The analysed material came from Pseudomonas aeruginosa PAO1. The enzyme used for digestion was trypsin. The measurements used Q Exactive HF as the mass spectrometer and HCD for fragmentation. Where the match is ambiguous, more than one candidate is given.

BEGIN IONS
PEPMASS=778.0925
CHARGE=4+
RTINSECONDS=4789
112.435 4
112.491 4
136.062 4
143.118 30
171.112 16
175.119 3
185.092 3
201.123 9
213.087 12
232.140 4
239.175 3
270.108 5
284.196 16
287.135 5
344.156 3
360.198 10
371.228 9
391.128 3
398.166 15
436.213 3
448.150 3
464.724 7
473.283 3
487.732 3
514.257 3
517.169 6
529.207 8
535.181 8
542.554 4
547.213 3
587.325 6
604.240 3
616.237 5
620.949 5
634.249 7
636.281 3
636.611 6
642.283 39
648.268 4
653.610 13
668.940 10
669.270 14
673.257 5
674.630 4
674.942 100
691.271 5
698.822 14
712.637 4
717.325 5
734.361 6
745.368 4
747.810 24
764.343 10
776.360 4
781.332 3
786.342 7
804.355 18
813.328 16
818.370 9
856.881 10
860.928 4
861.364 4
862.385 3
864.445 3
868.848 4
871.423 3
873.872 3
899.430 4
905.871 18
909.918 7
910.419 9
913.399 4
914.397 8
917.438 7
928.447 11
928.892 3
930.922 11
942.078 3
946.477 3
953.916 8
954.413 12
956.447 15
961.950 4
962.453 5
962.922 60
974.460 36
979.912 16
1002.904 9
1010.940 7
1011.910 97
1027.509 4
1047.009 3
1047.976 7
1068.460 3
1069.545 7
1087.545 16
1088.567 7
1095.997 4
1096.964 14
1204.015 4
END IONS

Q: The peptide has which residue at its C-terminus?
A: Arginine, R.

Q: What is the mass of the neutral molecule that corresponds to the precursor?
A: The m/z less the proton mass (1.00728), all multiplied by 4, is 3108.341 Da.

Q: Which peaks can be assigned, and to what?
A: 175.12 y1 +R; 232.14 y2 +G; 360.20 y4 +GA; 473.28 y5 +L; 587.33 y6 +N; 734.36 y7 +M(ox); 871.42 y8 +H; 436.21 y8²⁺; 928.45 y9 +G; 464.72 y9²⁺; 1027.51 y10 +V; 514.26 y10²⁺; 747.81 y14²⁺; 813.33 y15²⁺ +M; 542.55 y15³⁺; 905.87 y17²⁺ +GQ; 1011.91 y19²⁺ +PD; 674.94 y19³⁺; 1068.46 y20²⁺ +L; 712.64 y20³⁺; 1096.96 y21²⁺ +G; 1204.02 y23²⁺ +DV; 171.11 b2 +GL; 284.20 b3 +I; 371.23 b4 +S; 818.37 b9; 917.44 b10 +V; 974.46 b11 +G; 1087.55 b12 +L; 864.45 y9-CH4SO; 698.82 y14-H3PO4²⁺; 764.34 y15-H3PO4²⁺; 781.33 y15-CH4SO²⁺; 868.85 y16-NH3²⁺; 856.88 y17-H3PO4²⁺; 873.87 y17-CH4SO²⁺; 914.40 y18-H3PO4²⁺; 962.92 y19-H3PO4²⁺; 979.91 y19-CH4SO²⁺; 1002.90 y19-H2O²⁺; 1047.98 y21-H3PO4²⁺; 899.43 b10-H2O; 956.45 b11-H2O; 143.12 a2; 185.09 internal PD-CO; 201.12 internal IS; 213.09 internal PD; 270.11 internal PDG; 391.13 internal SGMD; 398.17 internal PDGQ; 529.21 internal PDGQM

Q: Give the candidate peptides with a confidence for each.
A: GLISGSGMDVGLPDGQMGNS(ph)EVGHM(ox)NLGAGR (99%)

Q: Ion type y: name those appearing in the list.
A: y1, y2, y4, y5, y6, y7, y8, y9, y10, y14, y15, y17, y19, y20, y21 and y23.

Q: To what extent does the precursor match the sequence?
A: Since the calculated m/z is 778.0939, the error works out to -1.8 ppm.

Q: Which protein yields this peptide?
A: 2,3-bisphosphoglycerate-independent phosphoglycerate mutase (gpmI, Q9HU53), residues 45 to 75.

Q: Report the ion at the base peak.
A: m/z 674.942 is labelled y19³⁺, which refers to the last 19 residues (PDGQMGNSEVGHMNLGAGR), charge 3+.